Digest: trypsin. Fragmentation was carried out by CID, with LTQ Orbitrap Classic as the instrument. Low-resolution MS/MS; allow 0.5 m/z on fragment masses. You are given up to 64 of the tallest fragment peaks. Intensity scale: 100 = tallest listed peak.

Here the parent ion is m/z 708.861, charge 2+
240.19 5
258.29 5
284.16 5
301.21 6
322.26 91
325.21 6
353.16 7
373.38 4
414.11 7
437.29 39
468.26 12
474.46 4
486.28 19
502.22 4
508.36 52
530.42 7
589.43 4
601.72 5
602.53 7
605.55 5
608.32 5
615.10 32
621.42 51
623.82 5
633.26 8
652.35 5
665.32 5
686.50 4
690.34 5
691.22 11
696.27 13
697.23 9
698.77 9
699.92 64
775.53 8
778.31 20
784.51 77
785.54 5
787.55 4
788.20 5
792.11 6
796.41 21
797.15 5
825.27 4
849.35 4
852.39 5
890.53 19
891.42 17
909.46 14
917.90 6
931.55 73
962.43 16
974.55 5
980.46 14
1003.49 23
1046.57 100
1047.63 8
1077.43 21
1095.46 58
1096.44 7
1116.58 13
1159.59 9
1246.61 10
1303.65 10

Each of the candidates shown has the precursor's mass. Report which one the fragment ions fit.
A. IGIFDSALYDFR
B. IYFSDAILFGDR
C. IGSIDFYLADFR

Result: C, IGSIDFYLADFR. Number of matched b and y ions: 11 for A, 3 for B and 19 for C.

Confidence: 99%
Ions assigned: b3-H2O = 240.19 | b3 = 258.29 | y2 = 322.26 | b4-H2O = 353.16 | y3 = 437.29 | b5-H2O = 468.26 | b5 = 486.28 | y4 = 508.36 | y10-H2O(2+) = 615.10 | y5 = 621.42 | y10(2+) = 623.82 | b6 = 633.26 | y11(2+) = 652.35 | precursor-H2O(2+) = 699.92 | y6 = 784.51 | y6 isotope = 785.54 | b7 = 796.41 | b8 = 909.46 | y7 = 931.55 | b9 = 980.46 | y8 = 1046.57 | y8 isotope = 1047.63 | b10 = 1095.46 | b10 isotope = 1096.44 | y9 = 1159.59 | y10 = 1246.61 | y11 = 1303.65